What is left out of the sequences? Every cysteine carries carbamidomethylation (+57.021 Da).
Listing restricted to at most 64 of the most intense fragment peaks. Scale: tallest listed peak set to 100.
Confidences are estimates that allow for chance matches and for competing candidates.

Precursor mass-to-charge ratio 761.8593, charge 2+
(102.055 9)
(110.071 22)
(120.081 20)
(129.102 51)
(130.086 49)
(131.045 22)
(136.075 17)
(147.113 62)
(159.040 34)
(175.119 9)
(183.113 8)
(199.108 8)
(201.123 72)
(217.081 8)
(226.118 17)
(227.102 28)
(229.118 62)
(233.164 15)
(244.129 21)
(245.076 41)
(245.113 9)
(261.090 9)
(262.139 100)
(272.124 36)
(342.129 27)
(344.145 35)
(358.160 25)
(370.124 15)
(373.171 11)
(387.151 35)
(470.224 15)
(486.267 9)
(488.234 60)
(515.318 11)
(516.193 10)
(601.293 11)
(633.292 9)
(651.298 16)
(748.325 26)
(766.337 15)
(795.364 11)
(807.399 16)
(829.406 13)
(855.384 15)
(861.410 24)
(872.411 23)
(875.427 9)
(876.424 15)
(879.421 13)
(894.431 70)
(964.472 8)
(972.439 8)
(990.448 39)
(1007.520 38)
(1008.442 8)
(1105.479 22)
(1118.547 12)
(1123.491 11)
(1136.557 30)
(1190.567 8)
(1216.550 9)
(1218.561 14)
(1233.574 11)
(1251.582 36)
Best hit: [+43.0058]-DLDELSRYPEDK
Reliability: 99%
PTMs: carbamylation on the N-terminus; Formula: C64H99N17O26; Precursor error: +6.1 ppm; Intensity explained: 74%; Cleavages seen: 10 of 11; From protein: Matrin-3 (MATR3, P43243); Taxon: Homo sapiens; Residues whose order the peaks leave open: P9-E10
Fragment assignments: 102.055 (immonium E); 129.102 (y1-H2O+); 130.086 (y1-NH3+); 131.045 (a1+); 136.075 (immonium Y); 147.113 (y1+); 159.040 (b1+); 183.113 (internal LS-H2O); 199.108 (internal PE-CO); 201.123 (internal LS); 217.081 (internal DE-CO); 227.102 (internal PE); 229.118 (internal LD); 244.129 (a2+); 245.076 (internal DE); 245.113 (y2-NH3+); 262.139 (y2+); 272.124 (b2+); 342.129 (internal PED); 358.160 (internal LDE); 373.171 (y3-H2O+); 387.151 (b3+); 470.224 (y4-H2O+); 486.267 (internal ELSR); 488.234 (y4+); 516.193 (b4+); 633.292 (y5-H2O+); 651.298 (y5+); 807.399 (y6+); 855.384 (b7-NH3+); 872.411 (b7+); 876.424 (y7-H2O+); 894.431 (y7+); 1007.520 (y8+); 1118.547 (y9-H2O+); 1136.557 (y9+); 1233.574 (y10-H2O+); 1251.582 (y10+)

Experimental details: The sample was sourced from Homo sapiens. Recorded for this sample: clinical group: histologically normal; time: adult; material: CD4+ T cells; extract: basic reversed-phase peptide fractionation; method: basic reversed-phase fractionation, LTQ Orbitrap Velos; fraction: 12. Digestion enzyme: trypsin. The experiment used HCD for fragmentation.